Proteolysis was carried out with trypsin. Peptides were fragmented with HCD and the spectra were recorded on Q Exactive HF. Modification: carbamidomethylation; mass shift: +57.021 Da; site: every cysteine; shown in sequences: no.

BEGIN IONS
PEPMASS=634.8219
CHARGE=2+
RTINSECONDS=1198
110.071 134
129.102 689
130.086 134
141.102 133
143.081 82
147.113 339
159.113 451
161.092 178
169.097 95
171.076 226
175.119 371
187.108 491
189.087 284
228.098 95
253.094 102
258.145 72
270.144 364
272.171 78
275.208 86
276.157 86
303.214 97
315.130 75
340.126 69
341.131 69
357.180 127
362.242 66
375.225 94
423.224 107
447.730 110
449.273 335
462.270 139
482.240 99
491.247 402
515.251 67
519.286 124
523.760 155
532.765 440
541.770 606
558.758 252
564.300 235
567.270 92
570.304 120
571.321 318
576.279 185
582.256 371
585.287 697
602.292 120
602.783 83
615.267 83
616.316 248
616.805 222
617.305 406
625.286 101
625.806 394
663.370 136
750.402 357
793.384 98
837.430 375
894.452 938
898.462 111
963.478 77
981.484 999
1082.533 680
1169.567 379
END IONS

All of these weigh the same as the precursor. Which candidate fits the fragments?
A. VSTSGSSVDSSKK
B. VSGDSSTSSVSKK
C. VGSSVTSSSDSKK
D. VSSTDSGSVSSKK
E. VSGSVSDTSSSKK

Answer: A
Looking at matched b and y ions, we get 17 for A, 8 for B, 6 for C, 11 for D and 9 for E.

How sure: high
Fragment matches: {"y1": 147.11, "y2": 275.21, "y3": 362.24, "y4": 449.27, "y5": 564.30, "y6": 663.37, "y7": 750.40, "y8": 837.43, "y9": 894.45, "y9++": 447.73, "y10": 981.48, "y10++": 491.25, "y11": 1082.53, "y11++": 541.77, "y12": 1169.57, "y12++": 585.29, "b2": 187.11, "y1-H2O": 129.10, "y1-NH3": 130.09, "y10-H2O": 963.48, "y10-H2O++": 482.24, "y11-H2O++": 532.77, "y12-H2O++": 576.28, "b2-H2O": 169.10, "b3-H2O": 270.14, "b4-H2O": 357.18, "a2": 159.11, "internal ST-CO": 161.09, "internal ST-H2O": 171.08, "internal ST": 189.09}